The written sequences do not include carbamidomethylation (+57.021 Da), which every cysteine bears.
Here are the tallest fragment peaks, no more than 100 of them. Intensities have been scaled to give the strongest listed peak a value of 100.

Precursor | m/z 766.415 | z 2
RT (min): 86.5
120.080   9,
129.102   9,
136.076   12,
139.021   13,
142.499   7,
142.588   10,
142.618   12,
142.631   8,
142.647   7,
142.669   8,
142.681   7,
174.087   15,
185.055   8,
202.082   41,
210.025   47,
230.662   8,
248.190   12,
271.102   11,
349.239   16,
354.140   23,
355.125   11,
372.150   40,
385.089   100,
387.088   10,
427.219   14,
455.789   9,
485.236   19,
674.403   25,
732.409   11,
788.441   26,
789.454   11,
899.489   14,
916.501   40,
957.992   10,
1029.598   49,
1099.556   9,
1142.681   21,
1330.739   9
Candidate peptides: {"NSSTIIQNPVETPK[Label:2H(4)]": "99%"}
Mods: a SILAC label on K14 | Molecular formula: C65H106[2H]4N18O24 | Backbone bonds with an ion: 8 of 13 | Order not fixed by the main ion series: N1-S2, S3-T4, P9-E11, P13-K14
Matched peaks:
174.087: a2
185.055: b2-NH3
202.082: b2
248.190: y2
271.102: b3-H2O
349.239: y3
372.150: b4-H2O
427.219: PVET internal
485.236: b5-H2O
674.403: y6
788.441: y7
899.489: y8-NH3
916.501: y8
1029.598: y9
1142.681: y10
1330.739: y12

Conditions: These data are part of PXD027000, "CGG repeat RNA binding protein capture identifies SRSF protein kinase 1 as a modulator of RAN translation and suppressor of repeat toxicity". The sample derives from Homo sapiens. The sample: strain: HEK293T; material: cells; extract: FLAG pull-down of PP7-tagged RNA. The protein sample was treated with trypsin for digestion. Instrument: Orbitrap Fusion, HCD.